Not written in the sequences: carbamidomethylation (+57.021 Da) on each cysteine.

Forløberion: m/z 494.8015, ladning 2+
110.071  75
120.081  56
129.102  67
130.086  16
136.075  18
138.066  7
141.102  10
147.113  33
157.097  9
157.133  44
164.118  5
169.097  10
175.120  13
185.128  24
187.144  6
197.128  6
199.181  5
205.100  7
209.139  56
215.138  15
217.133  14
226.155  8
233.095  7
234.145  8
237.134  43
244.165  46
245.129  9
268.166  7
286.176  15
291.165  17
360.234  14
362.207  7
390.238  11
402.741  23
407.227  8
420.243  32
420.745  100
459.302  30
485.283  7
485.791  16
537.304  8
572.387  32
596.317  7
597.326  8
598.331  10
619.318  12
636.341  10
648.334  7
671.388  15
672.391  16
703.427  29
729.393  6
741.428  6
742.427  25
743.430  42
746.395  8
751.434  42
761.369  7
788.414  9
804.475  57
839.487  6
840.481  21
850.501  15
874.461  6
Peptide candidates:
1) ALTMLVGKR (near certain)
Precursor error: -1.5 ppm | Matched intensity: 23%
Explained peaks: 175.12 [y1], 360.23 [y3], 459.30 [y4], 572.39 [y5], 703.43 [y6], 804.48 [y7], 402.74 [y7^2], 185.13 [b2], 286.18 [b3], 268.17 [b3-H2O], 157.13 [a2], 485.79 [parent-H2O^2]

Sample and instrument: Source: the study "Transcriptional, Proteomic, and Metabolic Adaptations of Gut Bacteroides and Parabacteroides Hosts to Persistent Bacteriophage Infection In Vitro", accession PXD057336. The proteins underwent trypsin digestion. Acquisition: HCD on Orbitrap Exploris 480.